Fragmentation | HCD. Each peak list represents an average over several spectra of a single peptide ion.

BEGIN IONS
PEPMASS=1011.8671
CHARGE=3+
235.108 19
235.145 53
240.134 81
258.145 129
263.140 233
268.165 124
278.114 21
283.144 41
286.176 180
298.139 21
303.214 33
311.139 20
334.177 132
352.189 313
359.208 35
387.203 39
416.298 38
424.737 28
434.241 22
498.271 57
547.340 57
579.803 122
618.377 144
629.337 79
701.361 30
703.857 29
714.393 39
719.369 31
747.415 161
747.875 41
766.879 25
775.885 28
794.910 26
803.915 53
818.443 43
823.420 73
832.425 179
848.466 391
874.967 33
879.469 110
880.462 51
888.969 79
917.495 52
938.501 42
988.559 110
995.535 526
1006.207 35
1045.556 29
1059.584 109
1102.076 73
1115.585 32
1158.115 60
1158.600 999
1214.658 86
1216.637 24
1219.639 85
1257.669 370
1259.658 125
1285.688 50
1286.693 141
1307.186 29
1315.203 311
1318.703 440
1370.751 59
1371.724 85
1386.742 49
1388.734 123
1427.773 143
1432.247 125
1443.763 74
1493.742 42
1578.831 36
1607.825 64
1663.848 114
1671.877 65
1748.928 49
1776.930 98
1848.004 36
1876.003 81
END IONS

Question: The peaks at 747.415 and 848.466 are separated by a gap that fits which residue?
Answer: They sit 101.051 apart, and that matches threonine (T) (residue mass 101.048).

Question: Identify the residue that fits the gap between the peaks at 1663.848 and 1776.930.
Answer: For a gap of 113.082, the match is leucine or isoleucine (L/I), with residue mass 113.084.

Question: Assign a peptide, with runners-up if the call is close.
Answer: GLSFGGSLIRPEATGYGLVYFTEAMLKR (very high)

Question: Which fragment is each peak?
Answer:
- internal SF, 235.11
- internal VY-CO, 235.15
- b3-H2O, 240.13
- b3, 258.15
- internal VY, 263.14
- internal GYG, 278.11
- internal YF-CO, 283.14
- internal PEA, 298.14
- y2, 303.21
- internal YF, 311.14
- internal YGL, 334.18
- b4-H2O, 387.20
- y3, 416.30
- y7²⁺, 424.74
- y8²⁺, 498.27
- y4, 547.34
- y9²⁺, 579.80
- y5, 618.38
- y10²⁺, 629.34
- b8-H2O, 701.36
- y12²⁺, 714.39
- b8, 719.37
- y6, 747.42
- b16-H2O²⁺, 794.91
- b16²⁺, 803.92
- b17-H2O²⁺, 823.42
- y7, 848.47
- b18-NH3²⁺, 880.46
- b18²⁺, 888.97
- b19²⁺, 938.50
- b10, 988.56
- y8, 995.54
- y20²⁺, 1158.12
- y9, 1158.60
- b12, 1214.66
- y10, 1257.67
- b13, 1285.69
- y23²⁺, 1286.69
- y24²⁺, 1315.20
- y11, 1370.75
- b14, 1386.74
- y25²⁺, 1388.73
- y12, 1427.77
- y26²⁺, 1432.25
- b15, 1443.76
- b17, 1663.85
- a18, 1748.93
- b18, 1776.93
- a19, 1848.00
- b19, 1876.00

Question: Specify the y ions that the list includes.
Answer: y2, y3, y4, y5, y6, y7, y8, y9, y10, y11, y12, y20, y23, y24, y25 and y26.

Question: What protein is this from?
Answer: NADP-specific glutamate dehydrogenase (gdhA, P00370), residues 198 to 225.

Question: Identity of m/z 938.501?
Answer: The peak at m/z 938.501 comes from b19²⁺, that is, the first 19 residues (GLSFGGSLIRPEATGYGLV), charge 2+.

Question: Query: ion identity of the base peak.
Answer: m/z 1158.600 is identified as y9, representing the last 9 residues (YFTEAMLKR), charge 1+.